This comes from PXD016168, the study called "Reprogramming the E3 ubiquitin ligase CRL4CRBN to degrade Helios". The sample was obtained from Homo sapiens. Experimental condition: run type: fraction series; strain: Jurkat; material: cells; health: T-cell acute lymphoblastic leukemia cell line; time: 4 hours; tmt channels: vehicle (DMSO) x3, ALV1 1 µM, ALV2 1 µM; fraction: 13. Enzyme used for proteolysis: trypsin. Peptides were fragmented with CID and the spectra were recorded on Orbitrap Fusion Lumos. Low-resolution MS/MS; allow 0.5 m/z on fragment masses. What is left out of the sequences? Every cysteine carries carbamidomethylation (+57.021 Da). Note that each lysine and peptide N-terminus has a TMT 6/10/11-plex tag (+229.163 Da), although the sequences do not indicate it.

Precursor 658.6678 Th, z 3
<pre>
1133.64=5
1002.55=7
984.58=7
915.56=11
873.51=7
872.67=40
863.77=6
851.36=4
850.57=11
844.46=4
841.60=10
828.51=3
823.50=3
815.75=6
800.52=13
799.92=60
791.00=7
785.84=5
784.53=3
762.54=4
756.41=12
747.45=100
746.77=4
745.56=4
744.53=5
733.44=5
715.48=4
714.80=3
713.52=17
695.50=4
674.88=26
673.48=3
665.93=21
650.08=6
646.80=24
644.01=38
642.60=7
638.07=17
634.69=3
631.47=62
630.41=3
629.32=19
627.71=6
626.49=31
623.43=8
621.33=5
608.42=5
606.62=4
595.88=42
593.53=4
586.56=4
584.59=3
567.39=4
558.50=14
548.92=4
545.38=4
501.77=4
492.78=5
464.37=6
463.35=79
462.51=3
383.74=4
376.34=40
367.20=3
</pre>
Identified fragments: 376.34 y1 +K; 463.35 y2 +S; 626.49 y3 +Y; 713.52 y4 +S; 784.53 y5 +A; 841.60 y6 +G; 586.56 b3 +LQD; 715.48 b4 +E; 844.46 b5 +E; 915.56 b6 +A; 1002.55 b7 +S; 1133.64 b8 +M; 567.39 b8++; 595.88 b9++ +G; 631.47 b10++ +A; 674.88 b11++ +S; 756.41 b12++ +Y; 799.92 b13++ +S; 608.42 y3-H2O; 823.50 y6-H2O; 984.58 b7-H2O; 665.93 b11-H2O++; 747.45 b12-H2O++; 558.50 b8-H2O++ or a3; 464.37 y2 isotope
Best candidate: LQDEEASMGASYSK (confidence 0.99)
Elemental formula: C78[13C]8H138N18[15N]2O30S | Calculated mass: 1972.9818 Da | Precursor mass error: -0.1 ppm | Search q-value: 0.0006 | Neutral mass: 1972.982 Da | Stretches of unproven order: L1-D3